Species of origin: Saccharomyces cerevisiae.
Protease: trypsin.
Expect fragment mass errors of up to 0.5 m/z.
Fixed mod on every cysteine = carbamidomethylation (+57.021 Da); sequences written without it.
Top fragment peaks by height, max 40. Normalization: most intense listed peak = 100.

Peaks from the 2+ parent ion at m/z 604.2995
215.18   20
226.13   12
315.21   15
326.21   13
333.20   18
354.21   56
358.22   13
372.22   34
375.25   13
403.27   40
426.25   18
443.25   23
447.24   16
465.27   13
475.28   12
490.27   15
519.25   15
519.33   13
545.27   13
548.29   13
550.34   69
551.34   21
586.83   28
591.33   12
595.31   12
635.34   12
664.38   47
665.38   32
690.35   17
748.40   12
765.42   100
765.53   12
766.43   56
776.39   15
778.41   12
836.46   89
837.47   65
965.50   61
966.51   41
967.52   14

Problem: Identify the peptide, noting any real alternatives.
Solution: ELEATNFANAK
Confidence: very high

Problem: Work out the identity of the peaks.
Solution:
403.27 → y4
550.34 → y5
664.38 → y6
765.42 → y7
836.46 → y8
965.50 → y9
372.22 → b3
443.25 → b4
315.21 → y3-NH3
748.40 → y7-NH3
354.21 → b3-H2O
426.25 → b4-NH3
215.18 → a2
595.31 → precursor-H2O++
551.34 → y5 iso1
966.51 → y9 iso1

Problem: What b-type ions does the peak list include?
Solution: b3 and b4.

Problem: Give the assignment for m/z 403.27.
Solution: The m/z 403.27 peak is y4, meaning the last 4 residues (ANAK), charge 1+.